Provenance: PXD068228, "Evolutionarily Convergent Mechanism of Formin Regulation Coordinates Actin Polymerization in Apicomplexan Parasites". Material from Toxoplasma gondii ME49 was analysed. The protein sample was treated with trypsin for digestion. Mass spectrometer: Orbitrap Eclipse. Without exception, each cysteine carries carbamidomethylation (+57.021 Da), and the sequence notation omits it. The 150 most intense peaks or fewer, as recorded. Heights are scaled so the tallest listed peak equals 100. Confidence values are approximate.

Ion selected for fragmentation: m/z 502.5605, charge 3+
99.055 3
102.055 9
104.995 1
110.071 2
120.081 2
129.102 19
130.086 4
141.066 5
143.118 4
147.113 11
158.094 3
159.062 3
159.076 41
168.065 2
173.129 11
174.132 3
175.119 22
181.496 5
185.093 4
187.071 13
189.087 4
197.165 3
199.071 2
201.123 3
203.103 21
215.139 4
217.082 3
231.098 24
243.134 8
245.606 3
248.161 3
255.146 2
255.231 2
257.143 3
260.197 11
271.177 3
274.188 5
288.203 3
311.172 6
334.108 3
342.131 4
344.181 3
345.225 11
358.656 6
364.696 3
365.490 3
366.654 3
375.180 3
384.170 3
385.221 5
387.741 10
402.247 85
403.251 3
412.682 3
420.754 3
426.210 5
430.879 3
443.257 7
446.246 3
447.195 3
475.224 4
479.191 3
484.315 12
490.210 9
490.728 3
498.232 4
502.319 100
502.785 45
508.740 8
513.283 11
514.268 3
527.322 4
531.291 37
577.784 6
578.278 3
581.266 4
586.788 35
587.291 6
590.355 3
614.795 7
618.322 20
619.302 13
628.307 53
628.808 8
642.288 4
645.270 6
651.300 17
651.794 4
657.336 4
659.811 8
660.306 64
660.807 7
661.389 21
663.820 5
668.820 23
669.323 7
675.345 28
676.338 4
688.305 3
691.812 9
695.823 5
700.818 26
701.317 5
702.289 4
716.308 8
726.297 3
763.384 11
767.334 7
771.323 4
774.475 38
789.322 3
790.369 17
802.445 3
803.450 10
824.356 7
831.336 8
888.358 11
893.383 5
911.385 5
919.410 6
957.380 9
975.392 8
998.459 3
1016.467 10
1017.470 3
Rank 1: DAM(ox)RPEDGSEGGIR (99%)
Modifications: oxidation on M3
Calculated monoisotopic mass: 1504.6576 Da
Error: +1.4 ppm
Share of listed intensity explained: 52%
Bonds covered: 13 of 13
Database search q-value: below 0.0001
Precursor neutral mass: 1504.660 Da
Residues the ladder does not order: none
Fragment annotation: 175.119 y1; 288.203 y2; 345.225 y3; 402.247 y4; 531.291 y5; 618.322 y6; 675.345 y7; 790.369 y8; 919.410 y9; 1016.467 y10; 508.740 y10²⁺; 586.788 y11²⁺; 660.306 y12²⁺; 695.823 y13²⁺; 187.071 b2; 334.108 b3; 490.210 b4; 245.606 b4²⁺; 716.308 b6; 358.656 b6²⁺; 831.336 b7; 888.358 b8; 975.392 b9; 158.094 y1-NH3; 271.177 y2-NH3; 385.221 y4-NH3; 513.283 y5-H2O; 514.268 y5-NH3; 257.143 y5-H2O²⁺; 657.336 y7-H2O; 998.459 y10-H2O; 577.784 y11-H2O²⁺; 628.307 y12-CH4SO²⁺; 651.300 y12-H2O²⁺; 426.210 b4-CH4SO; 767.334 b7-CH4SO; 824.356 b8-CH4SO; 911.385 b9-CH4SO; 957.380 b9-H2O; 479.191 b9-H2O²⁺; 159.076 a2; 189.087 internal SE-CO; 199.071 internal SE-H2O; 217.082 internal SE; 342.131 internal PED; 375.180 internal AM(ox)R; 498.232 internal RPED; 102.055 imm. E; 403.251 y4 iso1; 587.291 y11²⁺ iso1; 628.808 y12-CH4SO²⁺ iso1; 660.807 y12²⁺ iso1; 1017.470 y10 iso1